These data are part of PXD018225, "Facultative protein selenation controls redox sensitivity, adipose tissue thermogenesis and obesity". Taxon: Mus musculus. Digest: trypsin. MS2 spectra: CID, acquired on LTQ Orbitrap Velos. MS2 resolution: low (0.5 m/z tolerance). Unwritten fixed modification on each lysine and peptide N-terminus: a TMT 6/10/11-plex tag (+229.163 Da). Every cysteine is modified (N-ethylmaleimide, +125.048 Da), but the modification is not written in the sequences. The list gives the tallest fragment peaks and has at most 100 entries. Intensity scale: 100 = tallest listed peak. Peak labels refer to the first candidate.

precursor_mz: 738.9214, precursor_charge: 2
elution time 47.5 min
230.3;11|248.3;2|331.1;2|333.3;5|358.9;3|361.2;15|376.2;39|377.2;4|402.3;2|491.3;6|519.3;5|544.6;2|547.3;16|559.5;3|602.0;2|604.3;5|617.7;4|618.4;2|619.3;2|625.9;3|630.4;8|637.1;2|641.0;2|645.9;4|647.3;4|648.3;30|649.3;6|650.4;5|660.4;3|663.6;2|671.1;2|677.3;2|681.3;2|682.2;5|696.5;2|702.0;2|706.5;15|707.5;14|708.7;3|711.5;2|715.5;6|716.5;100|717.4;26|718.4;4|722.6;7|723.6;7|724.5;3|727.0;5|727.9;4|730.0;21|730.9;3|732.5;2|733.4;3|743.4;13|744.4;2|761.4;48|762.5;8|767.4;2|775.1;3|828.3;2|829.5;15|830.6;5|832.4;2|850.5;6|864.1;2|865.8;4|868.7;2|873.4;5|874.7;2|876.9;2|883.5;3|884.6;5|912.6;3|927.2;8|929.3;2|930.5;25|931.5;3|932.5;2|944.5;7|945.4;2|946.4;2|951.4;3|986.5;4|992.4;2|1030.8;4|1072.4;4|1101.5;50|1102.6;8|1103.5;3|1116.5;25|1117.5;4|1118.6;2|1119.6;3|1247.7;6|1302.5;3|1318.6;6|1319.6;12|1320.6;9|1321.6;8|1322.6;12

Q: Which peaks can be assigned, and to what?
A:
| m/z | ion |
|---|---|
| 376.2 | y1 +K |
| 491.3 | y2 +D |
| 619.3 | y3 +Q |
| 716.5 | y4 +P |
| 829.5 | y5 +L |
| 930.5 | y6 +T |
| 1116.5 | y7 +W |
| 361.2 | b1 +M |
| 547.3 | b2 +W |
| 648.3 | b3 +T |
| 761.4 | b4 +L |
| 986.5 | b6 +PQ |
| 1101.5 | b7 +D |
| 912.6 | y6-H2O |
| 630.4 | b3-H2O |
| 743.4 | b4-H2O |
| 333.3 | a1 |
| 519.3 | a2 |
| 733.4 | a4 |
| 730.0 | prec-H2O^2 |
| 377.2 | y1+i |
| 649.3 | b3+i |
| 717.4 | y4+i |
| 744.4 | b4-H2O+i |
| 762.5 | b4+i |
| 830.6 | y5+i |
| 931.5 | y6+i |
| 1102.6 | b7+i |
| 1117.5 | y7+i |

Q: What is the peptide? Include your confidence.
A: MWTLPQDK, 0.99

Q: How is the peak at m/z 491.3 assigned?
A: The peak at m/z 491.3 is assigned to y2, which represents the last 2 residues (DK), charge 1+.

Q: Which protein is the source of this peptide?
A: p21-activated protein kinase-interacting protein 1 (Pak1ip1, Q9DCE5), residues 273 to 280.

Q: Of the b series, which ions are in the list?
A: b1, b2, b3, b4, b6 and b7.